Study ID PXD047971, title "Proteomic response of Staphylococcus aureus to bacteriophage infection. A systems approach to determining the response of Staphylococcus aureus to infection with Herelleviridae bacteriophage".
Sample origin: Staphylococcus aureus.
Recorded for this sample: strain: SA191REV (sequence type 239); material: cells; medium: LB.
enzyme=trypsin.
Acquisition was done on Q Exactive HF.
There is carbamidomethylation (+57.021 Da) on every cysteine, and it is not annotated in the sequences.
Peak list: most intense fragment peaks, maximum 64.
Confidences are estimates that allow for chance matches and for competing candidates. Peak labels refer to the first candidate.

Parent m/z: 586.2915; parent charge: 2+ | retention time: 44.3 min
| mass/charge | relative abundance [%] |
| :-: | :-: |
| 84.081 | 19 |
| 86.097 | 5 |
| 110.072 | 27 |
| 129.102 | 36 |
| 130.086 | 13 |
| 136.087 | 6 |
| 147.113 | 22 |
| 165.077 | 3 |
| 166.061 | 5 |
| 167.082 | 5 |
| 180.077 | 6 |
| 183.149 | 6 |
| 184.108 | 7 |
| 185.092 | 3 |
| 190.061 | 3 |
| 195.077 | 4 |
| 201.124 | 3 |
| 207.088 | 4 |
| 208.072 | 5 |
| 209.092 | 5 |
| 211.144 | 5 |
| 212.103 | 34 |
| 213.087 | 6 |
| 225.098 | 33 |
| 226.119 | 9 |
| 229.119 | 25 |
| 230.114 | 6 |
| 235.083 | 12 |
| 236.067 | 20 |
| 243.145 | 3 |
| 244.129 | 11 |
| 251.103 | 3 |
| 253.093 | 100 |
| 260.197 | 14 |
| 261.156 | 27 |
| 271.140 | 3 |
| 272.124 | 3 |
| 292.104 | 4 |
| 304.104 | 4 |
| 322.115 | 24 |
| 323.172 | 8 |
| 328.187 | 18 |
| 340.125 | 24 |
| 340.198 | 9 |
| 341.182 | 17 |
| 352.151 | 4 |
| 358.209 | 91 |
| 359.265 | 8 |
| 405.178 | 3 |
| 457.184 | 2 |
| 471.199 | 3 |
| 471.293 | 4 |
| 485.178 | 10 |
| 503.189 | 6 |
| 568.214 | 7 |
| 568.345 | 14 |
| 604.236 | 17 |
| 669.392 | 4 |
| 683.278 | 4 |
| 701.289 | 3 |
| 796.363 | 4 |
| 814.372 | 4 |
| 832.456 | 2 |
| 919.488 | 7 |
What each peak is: y1 at 147.11, y2 at 261.16, y3 at 358.21, y4 at 471.29, y5 at 568.35, y6 at 669.39, y7 at 832.46, y8 at 919.49, b2 at 253.09, b3 at 340.13, b4 at 503.19, b5 at 604.24, b6 at 701.29, b7 at 814.37, y1-H2O at 129.10, y1-NH3 at 130.09, y2-H2O at 243.15, y2-NH3 at 244.13, y3-H2O at 340.20, y3-NH3 at 341.18, b2-H2O at 235.08, b3-H2O at 322.12, b4-H2O at 485.18, b6-H2O at 683.28, b7-H2O at 796.36, a2 at 225.10, PL-CO internal at 183.15, PN-CO internal at 184.11, PL internal at 211.14, PN internal at 212.10, SY internal at 251.10, SYT internal at 352.15, imm. K-NH3 at 84.08, imm. L/I at 86.10, imm. H at 110.07
Ranked matches:
1. DHSYTPLPNK (prob. 99%)
Modifications: none
Calculated mass: 1170.5669 Da
Mass error: +1.3 ppm
Intensity explained: 76%
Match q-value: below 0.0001
Organism: Staphylococcus aureus
Order not shown by the fragments: D1-H2